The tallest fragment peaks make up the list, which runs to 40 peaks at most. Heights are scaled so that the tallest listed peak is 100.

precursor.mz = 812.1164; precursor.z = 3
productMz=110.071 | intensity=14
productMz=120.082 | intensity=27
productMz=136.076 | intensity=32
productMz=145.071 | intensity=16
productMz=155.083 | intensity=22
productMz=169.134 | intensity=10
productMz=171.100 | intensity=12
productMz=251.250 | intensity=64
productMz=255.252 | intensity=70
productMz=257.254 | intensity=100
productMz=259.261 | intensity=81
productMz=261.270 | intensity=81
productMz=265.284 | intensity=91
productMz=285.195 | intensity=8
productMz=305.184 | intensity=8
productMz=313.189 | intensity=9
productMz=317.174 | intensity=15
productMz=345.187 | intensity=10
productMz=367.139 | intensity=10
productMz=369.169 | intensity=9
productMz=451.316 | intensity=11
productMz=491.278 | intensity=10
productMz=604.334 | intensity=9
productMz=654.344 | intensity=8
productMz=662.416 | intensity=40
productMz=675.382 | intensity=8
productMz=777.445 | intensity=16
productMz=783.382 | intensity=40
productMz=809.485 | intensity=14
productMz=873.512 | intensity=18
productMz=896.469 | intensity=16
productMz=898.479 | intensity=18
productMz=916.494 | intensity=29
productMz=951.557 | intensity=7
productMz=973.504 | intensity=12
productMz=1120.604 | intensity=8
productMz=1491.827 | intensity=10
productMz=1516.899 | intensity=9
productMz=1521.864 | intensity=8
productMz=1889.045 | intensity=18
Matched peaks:
y1+ +K(tmtpro): 451.32
b2+ +(tmtpro)-AD: 491.28
y4-NH3+: 777.45
imm F: 120.08
Possible peptides:
#1 (tmtpro)-ADEGISFRSLFIIDDK(tmtpro) | 0.25
#2 (tmtpro)-MLLSSPSTPSRGRTPSAVER at M+1 | 0.05
More than one peptide fits the precursor and some of the fragments.
Precursor neutral mass: 2433.327 Da

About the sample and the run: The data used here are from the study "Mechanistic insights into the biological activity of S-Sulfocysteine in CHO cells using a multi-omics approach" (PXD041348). Derived from Cricetulus griseus. Conditions of this sample: run type: fraction series; strain: CHO-K1 GS; material: cells; extract: tryptic peptides, high pH reversed-phase fraction; fraction: fraction 4. The digesting enzyme was trypsin. Instrument | timsTOF Pro.